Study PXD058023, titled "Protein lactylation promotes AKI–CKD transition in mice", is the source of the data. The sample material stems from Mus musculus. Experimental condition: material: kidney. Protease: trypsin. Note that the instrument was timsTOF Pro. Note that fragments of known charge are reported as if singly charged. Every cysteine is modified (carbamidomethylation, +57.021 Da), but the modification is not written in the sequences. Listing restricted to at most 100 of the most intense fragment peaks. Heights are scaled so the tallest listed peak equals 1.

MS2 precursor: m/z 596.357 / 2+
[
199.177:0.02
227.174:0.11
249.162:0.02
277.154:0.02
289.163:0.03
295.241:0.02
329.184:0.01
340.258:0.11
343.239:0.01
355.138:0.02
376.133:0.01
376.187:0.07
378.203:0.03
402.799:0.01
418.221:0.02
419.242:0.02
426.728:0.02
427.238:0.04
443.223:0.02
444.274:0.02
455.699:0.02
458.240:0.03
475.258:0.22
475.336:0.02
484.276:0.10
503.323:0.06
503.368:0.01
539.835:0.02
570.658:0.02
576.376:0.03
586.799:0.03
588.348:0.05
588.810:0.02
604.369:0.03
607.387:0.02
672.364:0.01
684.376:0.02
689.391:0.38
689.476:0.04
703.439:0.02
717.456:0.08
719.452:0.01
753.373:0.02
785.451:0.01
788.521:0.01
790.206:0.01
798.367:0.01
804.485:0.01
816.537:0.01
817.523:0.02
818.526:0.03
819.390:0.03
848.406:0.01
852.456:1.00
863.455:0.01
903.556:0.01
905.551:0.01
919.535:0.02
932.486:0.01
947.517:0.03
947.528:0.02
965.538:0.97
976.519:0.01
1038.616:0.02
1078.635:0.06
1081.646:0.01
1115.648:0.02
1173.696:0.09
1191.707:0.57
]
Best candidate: LLIYK[hydroxyisobutyryl]VSNR (probable, 90%)
Modifications: hydroxyisobutyrylation on K5; Formula: C55H94N14O15; Calculated mass: 1190.7023 Da; Intensity explained: 79%; Bonds covered: 7 of 8; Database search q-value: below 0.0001; Observed mass: 1190.699 Da; Order not fixed by the main ion series: N8-R9
Annotated peaks:
mz,ion
199.177,a(2)
227.174,b(2)
277.154,int. IY
289.163,y(2)
340.258,b(3)
376.187,y(3)
378.203,int. YK[hydroxyisobutyryl]
418.221,y(6)-NH3^2
426.728,y(6)^2
458.240,y(4)-NH3
475.258,y(4)
503.323,b(4)
604.369,int. LIYK[hydroxyisobutyryl]
672.364,y(5)-NH3
689.391,y(5)
717.456,b(5)
788.521,a(6)
816.537,b(6)
852.456,y(6)
903.556,b(7)
947.528,y(7)-H2O
965.538,y(7)
1078.635,y(8)
1191.707,p